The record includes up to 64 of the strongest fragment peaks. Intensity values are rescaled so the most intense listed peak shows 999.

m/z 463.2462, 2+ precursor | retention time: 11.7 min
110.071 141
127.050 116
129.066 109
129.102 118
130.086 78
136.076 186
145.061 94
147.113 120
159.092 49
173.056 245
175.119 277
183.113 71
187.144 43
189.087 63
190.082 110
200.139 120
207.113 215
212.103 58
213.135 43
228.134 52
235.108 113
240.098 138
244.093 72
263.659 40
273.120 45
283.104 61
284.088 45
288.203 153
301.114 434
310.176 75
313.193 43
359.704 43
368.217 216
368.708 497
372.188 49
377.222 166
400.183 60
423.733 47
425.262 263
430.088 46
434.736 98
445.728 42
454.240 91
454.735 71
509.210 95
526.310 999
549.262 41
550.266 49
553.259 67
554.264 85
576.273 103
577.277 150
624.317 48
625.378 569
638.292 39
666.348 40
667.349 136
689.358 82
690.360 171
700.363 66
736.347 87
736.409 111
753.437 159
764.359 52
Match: GDQVTHIR
P(correct): 99%
Modified residues: none
Cleavages seen: 7 of 7
Neutral mass: 924.478 Da
Peptide ends: one end was not made by the enzyme
Order not fixed by the main ion series: none
Peak annotations: 175.119 -> y1, 288.203 -> y2, 425.262 -> y3, 526.310 -> y4, 263.659 -> y4^2, 625.378 -> y5, 313.193 -> y5^2, 753.437 -> y6, 377.222 -> y6^2, 434.736 -> y7^2, 173.056 -> b2, 301.114 -> b3, 400.183 -> b4, 638.292 -> b6, 736.409 -> y6-NH3, 368.217 -> y6-H2O^2, 368.708 -> y6-NH3^2, 283.104 -> b3-H2O, 284.088 -> b3-NH3, 145.061 -> a2, 273.120 -> a3, 372.188 -> a4, 454.240 -> prec-H2O^2, 454.735 -> prec-NH3^2, 200.139 -> int. QV-CO, 228.134 -> int. QV, 244.093 -> int. DQ, 110.071 -> imm(H)

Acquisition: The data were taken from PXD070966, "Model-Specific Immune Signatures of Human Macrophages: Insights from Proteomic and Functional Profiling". Sample: Homo sapiens. Conditions of this sample: material: PBMC-derived macrophages; treatment: untreated; time: 48 h; medium: RPMI-1640 with 5% human serum and M-CSF. Proteolysis was carried out with trypsin. Instrument = Orbitrap Exploris 480; fragmentation = HCD.